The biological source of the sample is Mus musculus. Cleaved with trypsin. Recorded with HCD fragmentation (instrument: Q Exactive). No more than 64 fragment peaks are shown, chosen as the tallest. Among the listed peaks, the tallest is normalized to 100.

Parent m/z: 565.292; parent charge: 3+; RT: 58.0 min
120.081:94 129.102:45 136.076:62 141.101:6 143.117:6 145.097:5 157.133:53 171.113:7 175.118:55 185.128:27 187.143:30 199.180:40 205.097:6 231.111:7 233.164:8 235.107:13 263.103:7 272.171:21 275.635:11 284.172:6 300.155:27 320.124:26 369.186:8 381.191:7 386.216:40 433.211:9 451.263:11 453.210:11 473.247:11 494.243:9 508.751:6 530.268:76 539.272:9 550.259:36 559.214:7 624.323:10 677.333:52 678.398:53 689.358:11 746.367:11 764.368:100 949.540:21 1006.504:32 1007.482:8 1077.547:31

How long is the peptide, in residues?
15 residues.

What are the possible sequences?
LADFGLAK[+114.0429]SFGSPNR
How sure: firm

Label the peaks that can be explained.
{"y7+": 764.368, "Imm-F": 120.081, "y5+": 530.268, "y1+": 175.118, "a2+": 157.133, "y6+": 677.333, "y3+": 386.216, "y8+": 1006.504, "y9+": 1077.547, "b2+": 185.128, "b3+": 300.155, "int(DFG)": 320.124, "int(SF)": 235.107, "y4+": 473.247, "y11++": 624.323, "y9++": 539.272, "int(DFGL)": 433.211, "y3-NH3+": 369.186, "int(DF)": 263.103, "int(GL)": 171.113, "int(GL-CO)": 143.117, "int(FG)": 205.097}

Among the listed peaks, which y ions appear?
y1, y3, y4, y5, y6, y7, y8, y9 and y11.

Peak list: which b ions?
b2 and b3.